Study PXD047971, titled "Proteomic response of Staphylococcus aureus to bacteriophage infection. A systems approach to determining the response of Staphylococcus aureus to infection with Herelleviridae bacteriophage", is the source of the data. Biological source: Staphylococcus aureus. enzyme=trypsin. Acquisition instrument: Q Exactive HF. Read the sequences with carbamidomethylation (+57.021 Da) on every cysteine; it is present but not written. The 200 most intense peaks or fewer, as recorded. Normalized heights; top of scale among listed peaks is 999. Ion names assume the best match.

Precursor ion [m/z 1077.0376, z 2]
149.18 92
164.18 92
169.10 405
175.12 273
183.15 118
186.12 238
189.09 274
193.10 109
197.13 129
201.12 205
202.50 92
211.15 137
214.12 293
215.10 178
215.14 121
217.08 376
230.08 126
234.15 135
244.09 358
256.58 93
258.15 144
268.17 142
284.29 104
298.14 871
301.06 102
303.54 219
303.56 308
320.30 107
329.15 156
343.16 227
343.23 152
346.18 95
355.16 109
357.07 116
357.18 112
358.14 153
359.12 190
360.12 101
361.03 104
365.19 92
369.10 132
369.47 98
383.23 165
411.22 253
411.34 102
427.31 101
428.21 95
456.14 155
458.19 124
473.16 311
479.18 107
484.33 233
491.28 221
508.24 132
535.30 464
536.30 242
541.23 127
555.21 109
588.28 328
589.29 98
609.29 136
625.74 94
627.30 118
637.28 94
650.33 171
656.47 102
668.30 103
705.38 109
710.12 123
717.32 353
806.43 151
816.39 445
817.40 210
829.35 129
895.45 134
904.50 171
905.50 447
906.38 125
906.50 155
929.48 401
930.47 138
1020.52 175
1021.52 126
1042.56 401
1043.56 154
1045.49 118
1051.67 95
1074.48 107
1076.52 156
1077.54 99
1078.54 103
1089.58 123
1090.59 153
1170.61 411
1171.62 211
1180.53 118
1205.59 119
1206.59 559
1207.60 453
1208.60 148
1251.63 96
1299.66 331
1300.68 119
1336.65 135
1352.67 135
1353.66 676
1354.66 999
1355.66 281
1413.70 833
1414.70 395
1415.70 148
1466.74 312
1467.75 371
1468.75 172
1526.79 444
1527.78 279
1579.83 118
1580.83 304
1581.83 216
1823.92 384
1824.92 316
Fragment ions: y1 +R (175.12), y4 +YYS (588.28), y5 +E (717.32), y6 +V (816.39), y7 +I (929.48), y8 +L (1042.56), y9 +Q (1170.61), y10 +E (1299.66), y10^2 (650.33), y11 +N (1413.70), y12 +I (1526.79), y15 +PAE (1823.92), b2 +SE (217.08), b6 (627.30), b6-18 (609.29), b11-18 (1206.59), a2 (189.09), int PAE (298.14), int EIN (357.18), int ELPA (411.22), int AEIN (428.21), y4+i (589.29), y6+i (817.40), y7+i (930.47), y8+i (1043.56), y9+i (1171.62), b11-18+i (1207.60), b11-18+2i (1208.60), y10+i (1300.68), y11+i (1414.70), y11+2i (1415.70), y15+i (1824.92)
Hits:
1) SELPAEINEQLIVEYYSR (confidence 99%)
Modifications: none | Formula: C96H149N23O33 | Monoisotopic mass: 2152.0688 Da | Bond coverage: 12 of 17 | Order not shown by the fragments: S1-E2, P4-E6, Y15-S17